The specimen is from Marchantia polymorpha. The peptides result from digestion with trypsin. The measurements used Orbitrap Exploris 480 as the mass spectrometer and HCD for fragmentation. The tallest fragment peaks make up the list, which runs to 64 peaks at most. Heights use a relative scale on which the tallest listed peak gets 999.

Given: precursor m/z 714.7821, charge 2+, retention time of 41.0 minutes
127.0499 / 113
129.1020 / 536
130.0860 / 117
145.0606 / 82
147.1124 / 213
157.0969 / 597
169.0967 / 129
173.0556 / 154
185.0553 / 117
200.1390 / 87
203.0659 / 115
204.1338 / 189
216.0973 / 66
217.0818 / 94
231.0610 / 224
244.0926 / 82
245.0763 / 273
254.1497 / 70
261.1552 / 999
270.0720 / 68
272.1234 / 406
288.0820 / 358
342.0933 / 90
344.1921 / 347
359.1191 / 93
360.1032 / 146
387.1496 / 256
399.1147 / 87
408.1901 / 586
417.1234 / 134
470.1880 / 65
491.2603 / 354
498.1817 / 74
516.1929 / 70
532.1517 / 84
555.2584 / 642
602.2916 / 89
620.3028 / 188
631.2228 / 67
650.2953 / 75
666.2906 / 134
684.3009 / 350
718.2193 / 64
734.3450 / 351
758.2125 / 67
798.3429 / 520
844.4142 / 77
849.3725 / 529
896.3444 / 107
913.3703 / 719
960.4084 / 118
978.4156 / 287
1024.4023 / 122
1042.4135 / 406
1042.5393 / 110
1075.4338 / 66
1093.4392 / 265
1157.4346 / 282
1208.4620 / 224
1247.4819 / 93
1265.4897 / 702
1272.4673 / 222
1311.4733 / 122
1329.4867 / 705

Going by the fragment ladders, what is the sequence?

Neutral mass 1427.550 Da (precursor m/z 714.7821, 2+).

y ladder as read from the C-terminus, with water plus a proton (19.018) as the base:
y1 147.1124: +128.0946 = K
y2 204.1338: +57.0214 = G
y3 261.1552: +57.0214 = G
y4 408.1901: +147.0349 = M(+15.99)
y5 555.2584: +147.0683 = F
y6 684.3009: +129.0425 = E
y7 798.3429: +114.0420 = N
y8 913.3703: +115.0274 = D
y9 1042.4135: +129.0432 = E
y10 1157.4346: +115.0211 = D
y11 1272.4673: +115.0327 = D
y12 1329.4867: +57.0194 = G
Spacing between the final y ion and MH+: 99.07 = V

b ladder, read from the N-terminal end, beginning with a proton (1.007):
b ion 157.0969: +156.0896 = a gap (could be R, or G + V, in either order)
b ion 272.1234: +115.0265 = D
b ion 387.1496: +115.0262 = D
b ion 516.1929: +129.0433 = E
b ion 631.2228: +115.0299 = D

Result: VGDDEDNEFM[+15.9949]GGK, 1427.551 Da (calculated).

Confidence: 99%
Matched peaks: 129.10 is a2; 130.09 is y1-NH3; 145.06 is internal GD-CO; 147.11 is y1; 157.10 is b2; 173.06 is internal GD; 203.07 is internal DD-CO; 204.13 is y2; 216.10 is internal NE-CO; 217.08 is internal DE-CO; 231.06 is internal DD; 244.09 is internal NE; 245.08 is internal DE; 261.16 is y3; 272.12 is b3; 288.08 is internal GDD; 342.09 is internal DDE-H2O; 344.19 is y4-CH4SO; 359.12 is internal EDN; 360.10 is internal DDE; 387.15 is b4; 408.19 is y4; 417.12 is internal GDDE; 491.26 is y5-CH4SO; 498.18 is b5-H2O; 516.19 is b5; 555.26 is y5; 620.30 is y6-CH4SO; 631.22 is b6; 666.29 is y6-H2O; 684.30 is y6; 734.35 is y7-CH4SO; 798.34 is y7; 849.37 is y8-CH4SO; 896.34 is y8-NH3; 913.37 is y8; 978.42 is y9-CH4SO; 1024.40 is y9-H2O; 1042.41 is y9; 1093.44 is y10-CH4SO; 1157.43 is y10; 1208.46 is y11-CH4SO; 1265.49 is y12-CH4SO; 1272.47 is y11; 1311.47 is y12-H2O; 1329.49 is y12